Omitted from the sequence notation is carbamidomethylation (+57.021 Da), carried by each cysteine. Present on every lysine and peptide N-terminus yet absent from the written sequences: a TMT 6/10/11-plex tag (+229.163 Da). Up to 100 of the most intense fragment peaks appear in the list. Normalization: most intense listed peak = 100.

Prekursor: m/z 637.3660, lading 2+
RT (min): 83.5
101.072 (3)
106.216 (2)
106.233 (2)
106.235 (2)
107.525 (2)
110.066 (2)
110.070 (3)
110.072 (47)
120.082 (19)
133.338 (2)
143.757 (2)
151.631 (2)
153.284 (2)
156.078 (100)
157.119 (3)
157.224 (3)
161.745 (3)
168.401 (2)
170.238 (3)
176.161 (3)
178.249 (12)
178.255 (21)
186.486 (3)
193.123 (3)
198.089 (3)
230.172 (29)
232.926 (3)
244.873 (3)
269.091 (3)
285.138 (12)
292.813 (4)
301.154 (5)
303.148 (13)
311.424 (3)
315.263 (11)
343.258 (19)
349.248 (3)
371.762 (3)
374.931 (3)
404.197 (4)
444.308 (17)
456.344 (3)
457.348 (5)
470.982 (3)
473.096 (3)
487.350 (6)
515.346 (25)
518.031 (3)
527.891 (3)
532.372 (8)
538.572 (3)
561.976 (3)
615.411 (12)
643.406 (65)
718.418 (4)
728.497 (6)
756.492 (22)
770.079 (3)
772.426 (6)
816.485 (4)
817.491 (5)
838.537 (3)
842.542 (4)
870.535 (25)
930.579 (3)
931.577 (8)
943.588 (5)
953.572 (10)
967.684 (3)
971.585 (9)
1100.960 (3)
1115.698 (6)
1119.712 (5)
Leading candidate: ITAQLNTFH, 99%
Elemental formula: C55[13C]4H93N14[15N]O16
Calculated mass: 1272.7029 Da
Precursor mass error: +11.4 ppm
Matched intensity: 71%
Backbone bonds with an ion: 8 of 8
Organism: Desulfitobacterium hafniense
Measured neutral mass: 1272.717 Da
Cleavage: one end was not made by the enzyme
Matched peaks: 101.072 imm Q, 110.072 imm H, 120.082 imm F, 156.078 y1, 230.172 tag ion, 285.138 y2-H2O, 301.154 int TAQ, 303.148 y2, 315.263 a1, 343.258 b1, 404.197 y3, 444.308 b2, 487.350 a3, 515.346 b3, 615.411 a4, 643.406 b4, 728.497 a5, 756.492 b5, 842.542 a6, 870.535 b6, 943.588 a7, 953.572 b7-H2O, 971.585 b7

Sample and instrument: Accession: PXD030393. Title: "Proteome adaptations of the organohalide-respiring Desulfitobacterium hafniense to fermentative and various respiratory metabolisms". organism=Desulfitobacterium hafniense DCB-2. Recorded for this sample: strain: DCB-2; material: cells; extract: OFF-Gel peptide fraction; fraction: 10. The protein sample was treated with trypsin for digestion. Acquisition details: instrument Orbitrap Fusion Lumos, fragmentation HCD.